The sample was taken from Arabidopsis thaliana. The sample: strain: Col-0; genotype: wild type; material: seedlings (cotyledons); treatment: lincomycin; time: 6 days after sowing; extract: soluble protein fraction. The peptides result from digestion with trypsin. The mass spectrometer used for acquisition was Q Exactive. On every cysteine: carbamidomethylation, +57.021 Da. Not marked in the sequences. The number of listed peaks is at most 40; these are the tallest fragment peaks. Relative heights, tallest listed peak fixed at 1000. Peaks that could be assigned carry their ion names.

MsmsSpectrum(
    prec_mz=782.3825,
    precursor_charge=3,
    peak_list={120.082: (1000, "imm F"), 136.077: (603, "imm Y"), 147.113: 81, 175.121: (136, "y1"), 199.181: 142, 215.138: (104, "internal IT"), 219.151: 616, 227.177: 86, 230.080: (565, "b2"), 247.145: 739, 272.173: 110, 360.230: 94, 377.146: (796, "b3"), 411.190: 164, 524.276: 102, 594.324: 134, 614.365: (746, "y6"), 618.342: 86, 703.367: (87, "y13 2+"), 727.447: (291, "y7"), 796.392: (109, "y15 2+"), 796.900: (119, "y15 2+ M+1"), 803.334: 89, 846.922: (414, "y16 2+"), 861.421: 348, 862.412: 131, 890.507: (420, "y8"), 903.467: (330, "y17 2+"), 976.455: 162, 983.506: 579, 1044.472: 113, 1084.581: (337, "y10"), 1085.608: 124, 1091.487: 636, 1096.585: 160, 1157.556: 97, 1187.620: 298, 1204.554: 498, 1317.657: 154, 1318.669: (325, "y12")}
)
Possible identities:
- NDFYITGESYAGHYIPALASR (0.99)
Modifications: none; Elemental formula: C107H153N27O33; Precursor error: +5.6 ppm; Intensity explained: 53%; Bond coverage: 12 of 20; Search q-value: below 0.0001; Neutral mass: 2344.126 Da; Order taken from the database: N1-D2, G7-E8, Y10-A11, G12-H13, P16-S20